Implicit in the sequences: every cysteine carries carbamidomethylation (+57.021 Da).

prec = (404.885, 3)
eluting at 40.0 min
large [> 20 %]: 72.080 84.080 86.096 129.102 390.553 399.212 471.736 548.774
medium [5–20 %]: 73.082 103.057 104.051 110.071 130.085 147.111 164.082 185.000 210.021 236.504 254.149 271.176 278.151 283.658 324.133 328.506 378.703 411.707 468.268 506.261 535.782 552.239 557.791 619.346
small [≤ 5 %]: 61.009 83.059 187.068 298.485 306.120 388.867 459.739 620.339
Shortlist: {"[Carbamyl]-VKGEHLDIMK": "weak, 55%", "VK[Carbamyl]GEHLDIMK": "very weak, 25%"}
Localization is not certain.
Matched peaks for the leading candidate:
| m/z | ion |
|---|---|
| 147.111 | y1 |
| 278.151 | y2 |
| 506.261 | y4 |
| 619.346 | y5 |
| 378.703 | y6++ |
| 471.736 | y8++ |
| 535.782 | y9++ |
| 271.176 | b2 |
| 411.707 | b7++ |
| 129.102 | y1-H2O |
| 130.085 | y1-NH3 |
| 254.149 | b2-NH3 |
| 459.739 | b8-NH3++ |
| 399.212 | precursor-NH3+++ |
| 72.080 | V immonium |
| 84.080 | K-NH3 immonium |
| 86.096 | L/I immonium |
| 104.051 | M immonium |
| 110.071 | H immonium |

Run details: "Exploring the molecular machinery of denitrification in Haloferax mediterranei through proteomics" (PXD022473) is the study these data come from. The biological source of the sample is Haloferax mediterranei ATCC 33500. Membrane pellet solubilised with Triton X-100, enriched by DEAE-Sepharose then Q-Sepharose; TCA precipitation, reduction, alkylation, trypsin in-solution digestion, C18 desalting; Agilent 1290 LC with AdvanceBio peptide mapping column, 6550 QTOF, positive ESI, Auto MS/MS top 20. The sample: strain: R-4 (ATCC 33500); material: membrane fraction (detergent micelles); genotype: wild type; treatment: anaerobic with 50 mM nitrate (denitrifying); time: 6 days anaerobic incubation; medium: 20% salt water with 0.5% yeast extract; extract: Triton X-100 solubilised membrane proteins; method: reversed-phase peptide LC, positive ESI QTOF, Auto MS/MS. The enzyme used for digestion was trypsin. Precursors were fragmented using CID.